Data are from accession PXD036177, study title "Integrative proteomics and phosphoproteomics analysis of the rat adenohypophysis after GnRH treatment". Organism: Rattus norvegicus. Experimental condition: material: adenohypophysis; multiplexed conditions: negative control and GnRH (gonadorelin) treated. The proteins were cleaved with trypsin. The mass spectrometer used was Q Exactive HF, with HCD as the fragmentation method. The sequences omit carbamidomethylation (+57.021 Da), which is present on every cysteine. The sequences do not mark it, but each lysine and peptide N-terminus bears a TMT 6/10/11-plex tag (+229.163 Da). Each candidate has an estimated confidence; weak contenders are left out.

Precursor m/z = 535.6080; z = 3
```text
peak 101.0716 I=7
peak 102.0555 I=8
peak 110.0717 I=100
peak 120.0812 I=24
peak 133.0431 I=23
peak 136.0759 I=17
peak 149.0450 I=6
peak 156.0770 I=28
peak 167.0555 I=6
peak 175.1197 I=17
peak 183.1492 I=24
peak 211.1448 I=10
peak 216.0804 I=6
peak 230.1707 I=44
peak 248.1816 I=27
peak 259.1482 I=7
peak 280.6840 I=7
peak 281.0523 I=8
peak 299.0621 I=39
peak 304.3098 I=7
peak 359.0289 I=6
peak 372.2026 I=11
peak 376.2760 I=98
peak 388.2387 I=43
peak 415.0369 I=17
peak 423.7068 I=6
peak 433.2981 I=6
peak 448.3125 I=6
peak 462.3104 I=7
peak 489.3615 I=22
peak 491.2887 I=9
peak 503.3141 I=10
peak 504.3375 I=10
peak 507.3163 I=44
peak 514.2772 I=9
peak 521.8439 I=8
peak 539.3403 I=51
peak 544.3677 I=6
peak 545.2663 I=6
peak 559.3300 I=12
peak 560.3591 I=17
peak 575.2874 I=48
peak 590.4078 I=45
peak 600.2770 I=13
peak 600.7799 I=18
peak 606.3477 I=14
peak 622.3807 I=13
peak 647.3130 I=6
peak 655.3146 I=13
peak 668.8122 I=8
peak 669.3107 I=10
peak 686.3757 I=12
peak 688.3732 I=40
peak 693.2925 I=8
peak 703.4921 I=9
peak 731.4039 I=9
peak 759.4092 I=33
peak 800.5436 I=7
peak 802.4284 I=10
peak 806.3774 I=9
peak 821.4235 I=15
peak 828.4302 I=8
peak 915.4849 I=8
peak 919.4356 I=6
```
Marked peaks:
376.2760,y1
539.3403,y2
686.3757,y3
423.7068,y4^2
575.2874,b3
688.3732,b4
759.4092,b5
919.4356,b6
622.3807,y3-CH4SO
514.2772,prec-CH4SO^3
102.0555,Imm-E
133.0431,Imm-C(cam)
136.0759,Imm-Y
230.1707,cleaved tag
Best match: TEDLACM(ox)YK [confident, 99%]
PTMs: oxidation on M7 | Mass error: +1.9 ppm | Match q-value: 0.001 | Organism: Rattus norvegicus | Measured neutral mass: 1603.802 Da | Residues whose order the peaks leave open: T1-D3